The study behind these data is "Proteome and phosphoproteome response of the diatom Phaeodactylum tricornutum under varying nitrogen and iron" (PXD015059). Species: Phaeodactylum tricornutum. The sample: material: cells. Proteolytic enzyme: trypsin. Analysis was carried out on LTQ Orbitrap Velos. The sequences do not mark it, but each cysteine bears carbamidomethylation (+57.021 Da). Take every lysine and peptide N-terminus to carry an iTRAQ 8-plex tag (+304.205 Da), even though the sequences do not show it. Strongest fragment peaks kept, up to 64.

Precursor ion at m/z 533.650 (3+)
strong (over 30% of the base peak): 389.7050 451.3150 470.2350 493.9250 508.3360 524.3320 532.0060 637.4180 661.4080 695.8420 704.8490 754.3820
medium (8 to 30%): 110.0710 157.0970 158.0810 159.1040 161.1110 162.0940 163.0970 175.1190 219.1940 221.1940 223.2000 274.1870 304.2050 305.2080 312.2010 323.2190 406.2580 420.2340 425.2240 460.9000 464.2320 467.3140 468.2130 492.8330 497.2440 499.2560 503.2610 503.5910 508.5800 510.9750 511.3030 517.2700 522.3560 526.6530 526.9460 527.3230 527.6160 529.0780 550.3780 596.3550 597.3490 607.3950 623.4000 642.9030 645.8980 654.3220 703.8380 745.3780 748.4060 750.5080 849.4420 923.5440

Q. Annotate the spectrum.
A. 451.32 is y1, 550.38 is y2, 637.42 is y3, 750.51 is y4, 597.35 is y8^2, 406.26 is b1, 849.44 is b5

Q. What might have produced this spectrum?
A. TPQM(ox)AISVK (very high)

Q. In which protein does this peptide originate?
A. U3 small nucleolar RNA-associated protein 14 (PHATRDRAFT_50246, B7GDF7), residues 108 to 116.

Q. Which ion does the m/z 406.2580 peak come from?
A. The peak at m/z 406.2580 is b1: the first residue (T), charge 1+.

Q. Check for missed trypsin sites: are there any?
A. None present.

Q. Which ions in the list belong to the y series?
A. y1, y2, y3, y4 and y8.